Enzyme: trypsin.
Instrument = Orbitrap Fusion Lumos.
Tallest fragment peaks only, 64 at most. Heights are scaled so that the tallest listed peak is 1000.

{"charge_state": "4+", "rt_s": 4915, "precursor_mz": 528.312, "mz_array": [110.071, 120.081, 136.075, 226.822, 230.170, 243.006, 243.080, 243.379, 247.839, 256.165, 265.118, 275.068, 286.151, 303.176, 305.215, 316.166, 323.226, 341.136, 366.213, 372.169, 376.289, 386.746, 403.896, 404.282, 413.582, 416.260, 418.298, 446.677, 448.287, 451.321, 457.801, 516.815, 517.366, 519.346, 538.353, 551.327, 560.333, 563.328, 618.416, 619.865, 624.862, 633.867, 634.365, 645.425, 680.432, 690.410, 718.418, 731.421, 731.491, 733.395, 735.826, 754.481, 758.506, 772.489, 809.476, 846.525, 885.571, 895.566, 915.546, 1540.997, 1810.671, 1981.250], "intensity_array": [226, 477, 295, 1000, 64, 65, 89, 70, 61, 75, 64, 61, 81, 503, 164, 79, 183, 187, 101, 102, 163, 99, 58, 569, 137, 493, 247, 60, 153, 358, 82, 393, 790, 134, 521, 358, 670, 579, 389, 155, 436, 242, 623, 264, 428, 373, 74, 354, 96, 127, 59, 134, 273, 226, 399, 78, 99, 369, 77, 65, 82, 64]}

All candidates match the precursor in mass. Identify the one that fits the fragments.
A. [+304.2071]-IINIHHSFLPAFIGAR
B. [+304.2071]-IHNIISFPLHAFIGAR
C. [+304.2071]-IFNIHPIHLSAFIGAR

Answer: A ([+304.2071]-IINIHHSFLPAFIGAR). How many b and y ions match? 15 for A, 7 for B and 5 for C.

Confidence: 99%
Assigned peaks: 110.071 (imm(H)) | 120.081 (imm(F)) | 286.151 (y3-NH3+) | 303.176 (y3+) | 305.215 (cleaved tag) | 316.166 (PAF internal) | 366.213 (y7++) | 416.260 (y4+) | 418.298 (b1+) | 448.287 (b5++) | 516.815 (b6++) | 551.327 (b7-H2O++) | 560.333 (b7++) | 563.328 (y5+) | 624.862 (b8-H2O++) | 633.867 (b8++) | 634.365 (y6+) | 645.425 (b3+) | 690.410 (b9++) | 731.421 (y7+) | 758.506 (b4+) | 895.566 (b5+)